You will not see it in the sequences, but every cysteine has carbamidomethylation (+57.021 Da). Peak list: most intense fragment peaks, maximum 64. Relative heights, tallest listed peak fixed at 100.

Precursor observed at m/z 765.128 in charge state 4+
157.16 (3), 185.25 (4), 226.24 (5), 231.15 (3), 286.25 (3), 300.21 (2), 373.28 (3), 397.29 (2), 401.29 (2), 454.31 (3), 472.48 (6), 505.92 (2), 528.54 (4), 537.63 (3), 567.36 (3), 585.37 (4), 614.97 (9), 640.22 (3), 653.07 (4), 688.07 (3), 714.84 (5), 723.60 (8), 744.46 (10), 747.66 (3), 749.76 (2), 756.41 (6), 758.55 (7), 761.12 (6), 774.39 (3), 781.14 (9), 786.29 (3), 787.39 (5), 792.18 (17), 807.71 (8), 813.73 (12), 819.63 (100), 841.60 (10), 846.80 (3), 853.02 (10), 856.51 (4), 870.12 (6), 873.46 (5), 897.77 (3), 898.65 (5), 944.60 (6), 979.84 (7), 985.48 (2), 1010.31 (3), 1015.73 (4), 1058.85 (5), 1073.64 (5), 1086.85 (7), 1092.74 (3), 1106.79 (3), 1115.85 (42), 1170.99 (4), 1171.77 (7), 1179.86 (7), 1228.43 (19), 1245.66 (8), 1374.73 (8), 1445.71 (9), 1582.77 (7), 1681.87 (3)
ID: IATESTPQGGSAYIVHAEGDEWGTKVTPR (confidence 0.99)
PTMs: none
Monoisotopic mass: 3056.4839 Da
Backbone bonds with an ion: 15 of 28
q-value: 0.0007
Protein match: Malonate--CoA ligase ACSF3, mitochondrial isoform X1 (ACSF3, A0A6J0T959)
Observed mass: 3056.483 Da
Residues whose order the peaks leave open: I1-A2, E4-S5, S11-I14, E18-D20, G23-V26, T27-R29
Matched peaks: 1115.85 (y21^2+) | 1228.43 (y23^2+) | 792.18 (y14^2+) | 744.46 (y21^3+) | 853.02 (y24^3+) | 841.60 (y15^2+) | 1445.71 (y13) | 781.14 (y22-18^3+ or y22-17^3+) | 723.60 (y13^2+) | 1374.73 (y12) | 1582.77 (y14) | 1179.86 (y22^2+) | 758.55 (y7) | 944.60 (y8) | 1073.64 (y9) | 1058.85 (y19^2+) | 185.25 (b2) | 585.37 (b6-18) | 1681.87 (y15) | 688.07 (y12^2+) | 286.25 (b3) | 373.28 (y3) | 454.31 (y4-18) | 397.29 (b4-18)

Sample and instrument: Organism of origin: Pogona vitticeps. Protease: trypsin. The measurements were made on Orbitrap Fusion Lumos. Low-resolution MS/MS; allow 0.5 m/z on fragment masses.